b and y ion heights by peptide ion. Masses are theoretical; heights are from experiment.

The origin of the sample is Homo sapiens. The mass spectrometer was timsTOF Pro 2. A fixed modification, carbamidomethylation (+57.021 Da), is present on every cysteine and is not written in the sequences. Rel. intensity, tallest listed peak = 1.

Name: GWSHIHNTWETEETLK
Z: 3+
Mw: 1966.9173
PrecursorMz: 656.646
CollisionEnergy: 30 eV
mz_values: [244.11, 260.20, 331.14, 359.67, 360.69, 361.24, 416.70, 467.22, 468.20, 490.29, 518.25, 560.26, 568.78, 581.28, 619.33, 624.78, 625.80, 675.30, 718.34, 720.38, 739.83, 750.87, 804.35, 819.40, 832.38, 849.42, 854.87, 862.92, 911.41, 933.43, 1035.50, 1119.51, 1136.55, 1248.55]
intensity_values: [0.138, 0.063, 0.132, 0.447, 0.358, 0.522, 0.497, 1.000, 0.145, 0.516, 0.076, 0.264, 0.302, 0.308, 0.082, 0.409, 0.138, 0.151, 0.277, 0.296, 0.258, 0.327, 0.440, 0.352, 0.145, 0.503, 0.321, 0.201, 0.333, 0.069, 0.164, 0.138, 0.069, 0.063]
ann: ["b2", "y2", "b3", "b6^2+", "y6^2+", "y3", "b7^2+", "b8^2+", "b4", "y4", "y8^2+", "b9^2+", "y9^2+", "b5", "y5", "b10^2+", "y10^2+", "b11^2+", "b6", "y6", "b12^2+", "y12^2+", "b13^2+", "y13^2+", "b7", "y7", "b14^2+", "y14^2+", "b15^2+", "b8", "y8", "b9", "y9", "b10"]

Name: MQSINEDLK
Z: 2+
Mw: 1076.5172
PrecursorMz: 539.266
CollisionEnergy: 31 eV
mz_values: [260.11, 260.20, 347.14, 375.22, 504.27, 574.27, 618.31, 731.39, 818.43, 946.48]
intensity_values: [0.237, 0.375, 0.278, 0.476, 0.173, 0.066, 0.394, 0.227, 1.000, 0.161]
ann: ["b2", "y2", "b3", "y3", "y4", "b5", "y5", "y6", "y7", "y8"]

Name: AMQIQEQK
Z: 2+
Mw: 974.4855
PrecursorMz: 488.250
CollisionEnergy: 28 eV
mz_values: [275.17, 331.14, 404.21, 444.23, 532.27, 645.36, 701.33, 773.42, 904.46]
intensity_values: [0.094, 0.434, 0.623, 0.877, 0.812, 0.425, 0.264, 1.000, 0.094]
ann: ["y2", "b3", "y3", "b4", "y4", "y5", "b6", "y6", "y7"]

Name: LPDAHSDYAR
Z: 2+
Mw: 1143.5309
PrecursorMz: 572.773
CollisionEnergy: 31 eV
mz_values: [246.16, 326.17, 397.21, 409.22, 524.25, 534.27, 611.28, 748.34, 819.37, 934.40, 970.43, 1031.45]
intensity_values: [0.092, 0.631, 0.192, 0.454, 0.192, 0.469, 1.000, 0.285, 0.377, 0.485, 0.085, 0.100]
ann: ["y2", "b3", "b4", "y3", "y4", "b5", "y5", "y6", "y7", "y8", "b9", "y9"]

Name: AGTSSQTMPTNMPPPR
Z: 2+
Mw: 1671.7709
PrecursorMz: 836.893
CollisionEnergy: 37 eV
mz_values: [466.28, 532.24, 633.28, 764.32, 909.46, 1040.50, 1076.47, 1141.55, 1207.51, 1269.61]
intensity_values: [0.833, 0.500, 1.000, 0.519, 0.389, 0.389, 0.500, 0.204, 0.370, 0.444]
ann: ["y4", "b6", "b7", "b8", "y8", "y9", "b11", "y10", "b12", "y11"]

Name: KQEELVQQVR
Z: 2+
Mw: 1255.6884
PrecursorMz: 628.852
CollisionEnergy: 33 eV
mz_values: [257.16, 274.19, 386.20, 402.25, 515.25, 530.30, 628.33, 629.37, 727.40, 742.46, 855.46, 871.50, 1000.54, 1128.60]
intensity_values: [0.783, 1.000, 0.906, 0.415, 0.208, 0.679, 0.377, 0.217, 0.104, 0.283, 0.123, 0.623, 0.453, 0.113]
ann: ["b2", "y2", "b3", "y3", "b4", "y4", "b5", "y5", "b6", "y6", "b7", "y7", "y8", "y9"]

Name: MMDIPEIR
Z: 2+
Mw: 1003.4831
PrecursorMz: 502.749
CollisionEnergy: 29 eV
mz_values: [263.09, 288.20, 378.12, 417.25, 491.20, 514.30, 627.38, 742.41, 873.45]
intensity_values: [0.154, 0.068, 0.558, 0.125, 0.047, 1.000, 0.348, 0.688, 0.324]
ann: ["b2", "y2", "b3", "y3", "b4", "y4", "y5", "y6", "y7"]

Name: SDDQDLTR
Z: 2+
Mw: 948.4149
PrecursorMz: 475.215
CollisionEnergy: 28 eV
mz_values: [276.17, 318.09, 389.25, 504.28, 561.18, 632.34, 674.26, 747.36, 862.39]
intensity_values: [0.221, 0.240, 0.495, 0.582, 0.149, 0.418, 0.111, 1.000, 0.154]
ann: ["y2", "b3", "y3", "y4", "b5", "y5", "b6", "y6", "y7"]

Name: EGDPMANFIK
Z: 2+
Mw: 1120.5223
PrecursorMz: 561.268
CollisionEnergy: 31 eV
mz_values: [260.20, 399.15, 407.27, 521.31, 592.35, 723.39, 820.44, 992.49]
intensity_values: [0.472, 0.253, 0.253, 0.242, 1.000, 0.417, 0.714, 0.583]
ann: ["y2", "b4", "y3", "y4", "y5", "y6", "y7", "y9"]